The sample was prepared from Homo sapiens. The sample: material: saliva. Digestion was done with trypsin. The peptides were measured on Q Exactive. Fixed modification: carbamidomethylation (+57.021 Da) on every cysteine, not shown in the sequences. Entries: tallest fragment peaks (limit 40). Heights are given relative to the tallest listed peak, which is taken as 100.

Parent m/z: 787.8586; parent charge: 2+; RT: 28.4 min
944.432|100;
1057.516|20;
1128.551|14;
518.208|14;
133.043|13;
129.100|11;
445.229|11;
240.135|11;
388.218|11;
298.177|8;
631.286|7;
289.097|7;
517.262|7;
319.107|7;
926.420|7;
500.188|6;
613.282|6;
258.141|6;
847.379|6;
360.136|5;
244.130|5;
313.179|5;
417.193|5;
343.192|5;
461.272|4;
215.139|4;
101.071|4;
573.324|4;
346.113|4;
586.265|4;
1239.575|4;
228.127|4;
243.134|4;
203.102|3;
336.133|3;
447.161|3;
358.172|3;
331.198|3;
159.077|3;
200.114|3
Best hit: TGCQALPSQDEGPSK
Posterior probability: 0.99
Competing matches: none
PTMs: only the fixed ones
Formula: C63H103N19O26S
Monoisotopic mass: 1573.7042 Da
Mass error: -1.0 ppm
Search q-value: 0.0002
Taxon: Homo sapiens
Neutral mass: 1573.703 Da
Ion assignments:
  101.07 imm Q
  133.04 imm C(cam)
  159.08 b2
  289.10 internal CQ
  298.18 internal LPS
  319.11 b3
  331.20 y3
  360.14 internal CQA
  388.22 y4
  447.16 b4
  500.19 b5-H2O
  517.26 y5
  518.21 b5
  613.28 b6-H2O
  631.29 b6
  847.38 y8
  944.43 y9
  1057.52 y10
  1128.55 y11
  1239.58 y12-NH3